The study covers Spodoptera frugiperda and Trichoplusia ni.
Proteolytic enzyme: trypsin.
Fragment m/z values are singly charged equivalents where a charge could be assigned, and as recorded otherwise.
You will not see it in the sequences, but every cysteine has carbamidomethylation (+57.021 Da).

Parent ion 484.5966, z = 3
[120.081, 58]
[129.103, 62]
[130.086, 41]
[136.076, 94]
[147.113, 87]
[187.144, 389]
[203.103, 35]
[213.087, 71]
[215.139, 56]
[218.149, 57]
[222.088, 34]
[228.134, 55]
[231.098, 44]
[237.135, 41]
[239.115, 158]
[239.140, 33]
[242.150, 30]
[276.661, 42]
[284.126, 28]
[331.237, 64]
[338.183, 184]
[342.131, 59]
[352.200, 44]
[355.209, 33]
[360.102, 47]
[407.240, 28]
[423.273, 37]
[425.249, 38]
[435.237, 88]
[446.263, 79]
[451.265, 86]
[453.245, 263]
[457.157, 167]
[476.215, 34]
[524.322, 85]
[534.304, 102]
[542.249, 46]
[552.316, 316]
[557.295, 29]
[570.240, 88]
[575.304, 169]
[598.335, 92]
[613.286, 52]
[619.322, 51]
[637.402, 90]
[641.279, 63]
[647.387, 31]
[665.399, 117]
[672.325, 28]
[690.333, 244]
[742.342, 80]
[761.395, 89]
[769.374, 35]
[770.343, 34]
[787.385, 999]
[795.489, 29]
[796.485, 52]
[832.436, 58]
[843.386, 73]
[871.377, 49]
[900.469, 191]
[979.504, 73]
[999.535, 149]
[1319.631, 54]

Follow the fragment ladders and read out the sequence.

In neutral form, the 3+ precursor at m/z 484.5966 has a mass of 1450.768 Da.

y-ion series, C-terminus onward, starting at 19.018 (water plus a proton):
y1 147.113: +128.095 = K
y2 218.149: +71.036 = A
y3 331.237: +113.088 = L/I
y4 446.263: +115.026 = D
y5 575.304: +129.041 = E
y6 690.333: +115.029 = D
y7 787.385: +97.052 = P
y8 900.469: +113.084 = L/I
y9 999.535: +99.066 = V
Spacing between the final y ion and MH+: 452.24 = residues not identified by this step

b fragments, read from the N-terminus, starting with one proton (1.007):
b2 215.139: +214.132 = a gap (could be L/I + T, in either order)
b4 453.245: +238.106 = a gap (could be H + T, in either order)
b5 552.316: +99.071 = V
b6 665.399: +113.083 = L/I

Combined: (214.132 Da)(238.106 Da)VLPDEDLAK. These steps give only the mass of each gap. Read L as L or I.

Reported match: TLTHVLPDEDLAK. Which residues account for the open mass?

214.132 = TL (calculated 214.132)
238.106 = TH (calculated 238.107)
Peptide mass: 1450.767 Da (calculated).

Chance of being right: 0.99
Annotated peaks:
147.11: y1
218.15: y2
331.24: y3
446.26: y4
575.30: y5
690.33: y6
787.39: y7
900.47: y8
999.54: y9
619.32: y11^2+
215.14: b2
453.25: b4
552.32: b5
276.66: b5^2+
665.40: b6
129.10: y1-H2O
130.09: y1-NH3
557.30: y5-H2O
672.33: y6-H2O
769.37: y7-H2O
435.24: b4-H2O
534.30: b5-H2O
647.39: b6-H2O
187.14: a2
425.25: a4
524.32: a5
637.40: a6
213.09: int. PD
237.14: int. HV
239.12: int. TH
338.18: int. THV
342.13: int. PDE
352.20: int. LTH
360.10: int. DED
451.27: int. LTHV
457.16: int. PDED
570.24: int. PDEDL
641.28: int. PDEDLA